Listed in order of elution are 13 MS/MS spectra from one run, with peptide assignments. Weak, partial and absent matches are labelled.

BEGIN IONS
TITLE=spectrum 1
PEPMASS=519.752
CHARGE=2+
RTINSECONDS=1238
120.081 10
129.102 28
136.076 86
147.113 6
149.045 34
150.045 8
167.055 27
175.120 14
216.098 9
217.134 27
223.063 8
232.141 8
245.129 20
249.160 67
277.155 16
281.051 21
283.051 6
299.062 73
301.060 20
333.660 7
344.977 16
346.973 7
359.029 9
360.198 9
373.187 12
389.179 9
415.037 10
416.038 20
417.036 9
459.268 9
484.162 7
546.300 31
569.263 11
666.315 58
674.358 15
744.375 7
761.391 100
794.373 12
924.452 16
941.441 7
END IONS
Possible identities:
#1 PFQPPHC(cam)R, 0.99
Explained peaks: 175.120 = y1+ | 569.263 = y4+ | 666.315 = y5+ | 333.660 = y5++ | 794.373 = y6+ | 941.441 = y7+ | 245.129 = b2+ | 373.187 = b3+ | 389.179 = y6-NH3++ | 217.134 = a2+ | 120.081 = imm. F

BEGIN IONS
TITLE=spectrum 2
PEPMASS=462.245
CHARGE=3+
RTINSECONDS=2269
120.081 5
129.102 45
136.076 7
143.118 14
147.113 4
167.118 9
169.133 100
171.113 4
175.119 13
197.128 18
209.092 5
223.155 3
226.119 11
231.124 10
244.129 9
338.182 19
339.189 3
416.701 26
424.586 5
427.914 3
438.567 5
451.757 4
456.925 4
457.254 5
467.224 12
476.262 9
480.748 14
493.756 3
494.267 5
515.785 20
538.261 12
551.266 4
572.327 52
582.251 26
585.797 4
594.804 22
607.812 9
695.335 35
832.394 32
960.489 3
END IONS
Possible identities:
#1 (+26)-AVIDKHIDEYR, 0.85
Explained peaks: 175.119 = y1+ | 338.182 = y2+ | 467.224 = y3+ | 582.251 = y4+ | 695.335 = y5+ | 832.394 = y6+ | 416.701 = y6++ | 960.489 = y7+ | 480.748 = y7++ | 538.261 = y8++ | 594.804 = y9++ | 197.128 = b2+ | 585.797 = y9-H2O++ | 169.133 = a2+ | 244.129 = internal DK | 136.076 = imm. Y

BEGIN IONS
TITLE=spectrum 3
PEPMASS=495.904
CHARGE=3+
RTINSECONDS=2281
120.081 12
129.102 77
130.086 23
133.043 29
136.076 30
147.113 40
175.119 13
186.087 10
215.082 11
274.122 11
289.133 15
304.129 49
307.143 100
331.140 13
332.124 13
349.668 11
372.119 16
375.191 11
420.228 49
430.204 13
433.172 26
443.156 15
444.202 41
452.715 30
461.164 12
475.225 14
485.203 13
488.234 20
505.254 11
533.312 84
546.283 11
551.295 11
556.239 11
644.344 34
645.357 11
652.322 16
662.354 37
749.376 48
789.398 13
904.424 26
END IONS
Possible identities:
#1 PC(cam)SYTKPFVC(cam)AR, 0.80
Explained peaks: 175.119 = y1+ | 505.254 = y4+ | 652.322 = y5+ | 749.376 = y6+ | 375.191 = y6++ | 120.081 = imm. F | 133.043 = imm. C(cam) | 136.076 = imm. Y

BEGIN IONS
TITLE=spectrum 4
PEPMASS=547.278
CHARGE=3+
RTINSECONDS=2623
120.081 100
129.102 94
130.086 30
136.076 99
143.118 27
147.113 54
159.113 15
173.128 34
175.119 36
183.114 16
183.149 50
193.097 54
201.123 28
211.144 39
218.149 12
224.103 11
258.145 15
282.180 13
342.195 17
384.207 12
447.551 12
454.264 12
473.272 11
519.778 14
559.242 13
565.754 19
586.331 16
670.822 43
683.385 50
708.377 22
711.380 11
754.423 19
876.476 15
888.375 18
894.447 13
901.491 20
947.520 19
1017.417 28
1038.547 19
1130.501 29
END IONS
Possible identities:
#1 LSVPIIQ(deam)NSQC(cam)SHR, 0.95
Explained peaks: 175.119 = y1+ | 559.242 = y4+ | 888.375 = y7+ | 1017.417 = y8+ | 1130.501 = y9+ | 565.754 = y9++ | 670.822 = y11++ | 447.551 = y11+++ | 201.123 = b2+ | 183.114 = b2-H2O+ | 282.180 = b3-H2O+ | 173.128 = a2+

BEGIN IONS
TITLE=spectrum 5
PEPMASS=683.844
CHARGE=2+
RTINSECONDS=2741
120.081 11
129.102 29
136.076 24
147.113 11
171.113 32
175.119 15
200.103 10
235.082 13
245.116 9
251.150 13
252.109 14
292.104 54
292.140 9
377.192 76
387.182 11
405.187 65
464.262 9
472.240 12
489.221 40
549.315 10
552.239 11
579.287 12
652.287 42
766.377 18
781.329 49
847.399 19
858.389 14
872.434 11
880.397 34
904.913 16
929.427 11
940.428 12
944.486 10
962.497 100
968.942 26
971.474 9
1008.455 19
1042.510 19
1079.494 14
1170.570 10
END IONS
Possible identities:
#1 HN(-nh3)GIPVLTGTSC(cam)K, 0.50
Explained peaks: 147.113 = y1+ | 552.239 = y5+ | 766.377 = y7+ | 962.497 = y9+ | 235.082 = b2+ | 292.104 = b3+ | 405.187 = b4+ | 129.102 = y1-H2O+ | 944.486 = y9-H2O+ | 377.192 = a4+

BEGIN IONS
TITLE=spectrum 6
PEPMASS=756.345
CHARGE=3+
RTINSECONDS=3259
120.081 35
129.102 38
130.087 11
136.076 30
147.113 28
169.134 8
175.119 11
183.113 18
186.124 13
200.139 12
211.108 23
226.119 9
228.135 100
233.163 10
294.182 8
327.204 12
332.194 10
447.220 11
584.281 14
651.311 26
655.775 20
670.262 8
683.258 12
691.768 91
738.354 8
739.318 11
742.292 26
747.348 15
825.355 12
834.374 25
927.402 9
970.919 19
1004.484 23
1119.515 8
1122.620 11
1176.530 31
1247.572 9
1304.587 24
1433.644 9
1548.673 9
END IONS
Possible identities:
#1 LNVSGFTDEGAGDGLSYHN(deam)GQK, 0.98
Explained peaks: 147.113 = y1+ | 332.194 = y3+ | 447.220 = y4+ | 584.281 = y5+ | 747.348 = y6+ | 834.374 = y7+ | 1004.484 = y9+ | 1119.515 = y10+ | 1176.530 = y11+ | 1247.572 = y12+ | 1304.587 = y13+ | 1548.673 = y15+ | 825.355 = y16++ | 927.402 = y18++ | 970.919 = y19++ | 228.135 = b2+ | 327.204 = b3+ | 1433.644 = b15+ | 129.102 = y1-H2O+ | 130.087 = y1-NH3+ | 211.108 = b2-NH3+ | 200.139 = a2+ | 120.081 = imm. F | 136.076 = imm. Y

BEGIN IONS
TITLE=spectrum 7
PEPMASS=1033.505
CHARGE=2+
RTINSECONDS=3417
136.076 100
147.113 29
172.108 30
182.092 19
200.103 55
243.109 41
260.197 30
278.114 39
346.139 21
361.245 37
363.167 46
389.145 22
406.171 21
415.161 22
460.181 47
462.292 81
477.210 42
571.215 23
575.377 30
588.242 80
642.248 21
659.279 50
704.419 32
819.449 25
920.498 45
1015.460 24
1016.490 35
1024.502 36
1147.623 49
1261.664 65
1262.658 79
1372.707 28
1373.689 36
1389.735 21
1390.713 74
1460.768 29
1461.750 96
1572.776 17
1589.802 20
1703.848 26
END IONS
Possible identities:
#1 QAYNQAQN(deam)INTDEITTLK, 0.55
#2 QAYNQAQ(deam)NINTDEITTLK, 0.35
Localization is not certain.
Explained peaks (best match): 147.113 = y1+ | 260.197 = y2+ | 361.245 = y3+ | 462.292 = y4+ | 575.377 = y5+ | 704.419 = y6+ | 819.449 = y7+ | 920.498 = y8+ | 1147.623 = y10+ | 1262.658 = y11+ | 1390.713 = y12+ | 1461.750 = y13+ | 1589.802 = y14+ | 1703.848 = y15+ | 200.103 = b2+ | 363.167 = b3+ | 477.210 = b4+ | 1372.707 = y12-H2O+ | 1373.689 = y12-NH3+ | 1572.776 = y14-NH3+ | 182.092 = b2-H2O+ | 346.139 = b3-NH3+ | 460.181 = b4-NH3+ | 588.242 = b5-NH3+ | 659.279 = b6-NH3+ | 172.108 = a2+ | 1024.502 = parent-H2O++ | 243.109 = internal NQ | 278.114 = internal YN | 406.171 = internal YNQ | 136.076 = imm. Y

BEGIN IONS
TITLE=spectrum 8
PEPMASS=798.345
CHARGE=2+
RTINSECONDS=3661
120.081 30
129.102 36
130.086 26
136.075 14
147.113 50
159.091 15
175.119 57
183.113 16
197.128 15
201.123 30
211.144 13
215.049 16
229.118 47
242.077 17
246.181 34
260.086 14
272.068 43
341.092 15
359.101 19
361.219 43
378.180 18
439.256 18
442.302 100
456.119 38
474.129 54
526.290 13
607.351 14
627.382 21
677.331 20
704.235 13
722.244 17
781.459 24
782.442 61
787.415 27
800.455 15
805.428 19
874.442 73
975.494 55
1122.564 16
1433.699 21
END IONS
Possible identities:
#1 C(pyrocam)AGSDFTSC(cam)GQPVVK, 0.75
Explained peaks: 147.113 = y1+ | 246.181 = y2+ | 442.302 = y4+ | 627.382 = y6+ | 787.415 = y7+ | 874.442 = y8+ | 975.494 = y9+ | 1122.564 = y10+ | 215.049 = b2+ | 272.068 = b3+ | 359.101 = b4+ | 474.129 = b5+ | 722.244 = b7+ | 129.102 = y1-H2O+ | 130.086 = y1-NH3+ | 341.092 = b4-H2O+ | 456.119 = b5-H2O+ | 704.235 = b7-H2O+ | 197.128 = internal PV | 242.077 = internal GSD-H2O | 260.086 = internal GSD | 120.081 = imm. F

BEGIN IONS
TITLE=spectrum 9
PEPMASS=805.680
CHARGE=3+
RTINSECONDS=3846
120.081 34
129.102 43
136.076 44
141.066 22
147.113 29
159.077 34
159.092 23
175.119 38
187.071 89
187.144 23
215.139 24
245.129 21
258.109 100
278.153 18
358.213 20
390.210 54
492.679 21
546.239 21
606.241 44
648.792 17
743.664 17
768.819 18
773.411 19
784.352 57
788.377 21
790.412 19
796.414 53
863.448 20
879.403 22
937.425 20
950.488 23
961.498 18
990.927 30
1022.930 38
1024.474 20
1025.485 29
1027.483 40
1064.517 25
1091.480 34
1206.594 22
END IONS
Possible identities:
#1 GEALTEETDVQLPDNM(ox)IDGSAR, carrying a calcium ion in place of two protons (+37.947 Da) at an undetermined site, 0.40
Explained peaks: 175.119 = y1+ | 390.210 = y4+ | 879.403 = y8+ | 1091.480 = y10+ | 546.239 = y10++ | 1022.930 = y18++ | 743.664 = y20+++ | 187.071 = b2+ | 258.109 = b3+ | 1027.483 = y10-CH4SO+ | 990.927 = y18-CH4SO++ | 159.077 = a2+ | 784.352 = parent-CH4SO+++

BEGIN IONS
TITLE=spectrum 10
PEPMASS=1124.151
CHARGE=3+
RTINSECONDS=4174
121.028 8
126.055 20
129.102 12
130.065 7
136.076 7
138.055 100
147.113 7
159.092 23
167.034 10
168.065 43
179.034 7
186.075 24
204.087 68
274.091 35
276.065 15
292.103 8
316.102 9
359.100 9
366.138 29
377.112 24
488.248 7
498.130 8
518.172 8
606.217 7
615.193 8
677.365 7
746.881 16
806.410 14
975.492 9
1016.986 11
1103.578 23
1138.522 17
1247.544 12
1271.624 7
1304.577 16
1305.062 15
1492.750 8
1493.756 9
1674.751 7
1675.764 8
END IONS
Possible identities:
#1 C(cam)DTWSINSMGADGTTVDC(cam)QN(-nh3)APTVEEC(cam)LKK, 0.30
#2 C(cam)DTWSINSMGADGTTVDC(cam)Q(-nh3)NAPTVEEC(cam)LKK, 0.05
Localization is not certain.
Explained peaks (best match): 147.113 = y1+ | 677.365 = y5+ | 806.410 = y6+ | 1103.578 = y9+ | 1271.624 = y11+ | 1674.751 = y14+ | 1016.986 = y18++ | 1138.522 = y21++ | 1247.544 = y23++ | 1304.577 = y24++ | 276.065 = b2+ | 377.112 = b3+ | 129.102 = y1-H2O+ | 359.100 = b3-H2O+ | 488.248 = internal TWSI | 159.092 = imm. W | 1675.764 = y14+ iso1

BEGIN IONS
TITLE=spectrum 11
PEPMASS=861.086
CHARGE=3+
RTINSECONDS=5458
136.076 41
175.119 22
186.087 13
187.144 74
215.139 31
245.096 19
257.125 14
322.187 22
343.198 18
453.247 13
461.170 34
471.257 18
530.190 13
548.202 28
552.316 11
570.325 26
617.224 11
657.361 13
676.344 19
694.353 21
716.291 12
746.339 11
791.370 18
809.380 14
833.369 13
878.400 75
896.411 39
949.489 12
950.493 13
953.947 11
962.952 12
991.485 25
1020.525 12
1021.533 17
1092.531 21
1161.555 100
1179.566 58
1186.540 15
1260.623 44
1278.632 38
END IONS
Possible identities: none found

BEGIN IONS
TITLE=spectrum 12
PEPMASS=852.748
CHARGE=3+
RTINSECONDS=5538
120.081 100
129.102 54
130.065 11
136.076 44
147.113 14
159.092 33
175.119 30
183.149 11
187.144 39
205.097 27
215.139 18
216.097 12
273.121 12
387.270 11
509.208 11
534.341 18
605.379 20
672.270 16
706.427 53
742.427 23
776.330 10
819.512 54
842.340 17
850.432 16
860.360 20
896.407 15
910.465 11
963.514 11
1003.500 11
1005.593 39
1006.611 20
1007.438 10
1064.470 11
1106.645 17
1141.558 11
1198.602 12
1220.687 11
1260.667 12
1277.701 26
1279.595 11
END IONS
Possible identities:
#1 HQN(deam)GAYSTFGSGAGNTWLTAFVLR, 0.85
#2 HQ(deam)NGAYSTFGSGAGNTWLTAFVLR, 0.15
Localization is not certain.
Explained peaks (best match): 175.119 = y1+ | 387.270 = y3+ | 534.341 = y4+ | 605.379 = y5+ | 706.427 = y6+ | 819.512 = y7+ | 1005.593 = y8+ | 1106.645 = y9+ | 1220.687 = y10+ | 1277.701 = y11+ | 509.208 = b5+ | 672.270 = b6+ | 860.360 = b8+ | 1007.438 = b9+ | 776.330 = b16++ | 1260.667 = y11-NH3+ | 842.340 = b8-H2O+ | 187.144 = internal LT-CO | 205.097 = internal FG | 215.139 = internal LT | 216.097 = internal NT | 273.121 = internal GNT | 120.081 = imm. F | 136.076 = imm. Y | 159.092 = imm. W

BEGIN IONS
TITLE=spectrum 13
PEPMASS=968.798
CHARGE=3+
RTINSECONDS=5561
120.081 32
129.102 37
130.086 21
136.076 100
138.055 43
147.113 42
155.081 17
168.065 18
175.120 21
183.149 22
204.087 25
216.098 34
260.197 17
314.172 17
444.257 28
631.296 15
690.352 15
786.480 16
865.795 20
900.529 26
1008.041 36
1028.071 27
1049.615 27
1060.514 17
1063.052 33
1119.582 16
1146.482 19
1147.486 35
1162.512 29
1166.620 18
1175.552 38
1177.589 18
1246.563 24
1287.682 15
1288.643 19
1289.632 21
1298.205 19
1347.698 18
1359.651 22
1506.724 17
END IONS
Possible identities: no confident match

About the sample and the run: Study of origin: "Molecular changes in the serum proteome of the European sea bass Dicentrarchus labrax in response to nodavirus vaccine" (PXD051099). The analysed material came from Dicentrarchus labrax. Conditions of this sample: material: blood serum. The digest was prepared with trypsin. The mass spectrometer used for acquisition was Orbitrap Exploris 480.